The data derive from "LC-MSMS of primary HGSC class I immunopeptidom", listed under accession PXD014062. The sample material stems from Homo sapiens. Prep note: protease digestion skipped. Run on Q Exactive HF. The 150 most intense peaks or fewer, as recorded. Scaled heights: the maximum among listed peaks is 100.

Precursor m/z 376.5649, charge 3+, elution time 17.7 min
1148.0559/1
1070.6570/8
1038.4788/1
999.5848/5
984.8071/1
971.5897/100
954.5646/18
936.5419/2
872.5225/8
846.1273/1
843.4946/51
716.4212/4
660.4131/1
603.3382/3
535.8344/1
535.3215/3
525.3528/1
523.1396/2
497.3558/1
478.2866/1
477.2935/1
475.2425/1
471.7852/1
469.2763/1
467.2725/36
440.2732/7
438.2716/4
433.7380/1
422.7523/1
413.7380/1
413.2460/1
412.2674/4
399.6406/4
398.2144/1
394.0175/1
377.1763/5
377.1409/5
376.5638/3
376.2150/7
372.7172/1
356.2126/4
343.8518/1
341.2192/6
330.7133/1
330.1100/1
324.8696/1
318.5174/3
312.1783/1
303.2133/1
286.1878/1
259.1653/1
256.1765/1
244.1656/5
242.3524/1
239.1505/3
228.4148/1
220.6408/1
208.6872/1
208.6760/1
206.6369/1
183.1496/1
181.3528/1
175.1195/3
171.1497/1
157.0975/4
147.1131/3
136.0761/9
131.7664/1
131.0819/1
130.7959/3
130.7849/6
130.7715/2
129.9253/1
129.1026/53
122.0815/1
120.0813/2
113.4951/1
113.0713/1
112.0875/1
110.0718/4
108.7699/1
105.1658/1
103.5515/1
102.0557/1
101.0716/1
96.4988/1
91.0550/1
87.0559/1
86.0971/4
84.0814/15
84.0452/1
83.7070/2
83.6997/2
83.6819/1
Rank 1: GVVRIYHRK - firm
Modifications: none; Calculated mass: 1126.6723 Da; Mass error: +0.5 ppm; Share of listed intensity explained: 56%; Bond coverage: 8 of 8; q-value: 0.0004; Source protein: Double-strand-break repair protein rad21 homolog (RAD21, O60216); Location: 62-70; Species: Homo sapiens; Precursor neutral mass: 1126.673 Da; Residues the ladder does not order: none
Matched peaks: imm(K-NH3) (84.0814) | imm(L/I) (86.0971) | imm(H) (110.0718) | imm(R-NH3) (112.0875) | a2 (129.1026) | imm(Y) (136.0761) | y1 (147.1131) | b2 (157.0975) | b4++ (206.6369) | y3++ (220.6408) | VR internal (256.1765) | y2-NH3 (286.1878) | y2 (303.2133) | prec+++ (376.5638) | b4 (412.2674) | y3 (440.2732) | a5 (497.3558) | b5 (525.3528) | y8++ (535.8344) | y4 (603.3382) | y5 (716.4212) | y6 (872.5225) | y7-NH3 (954.5646) | y7 (971.5897) | y8 (1070.6570)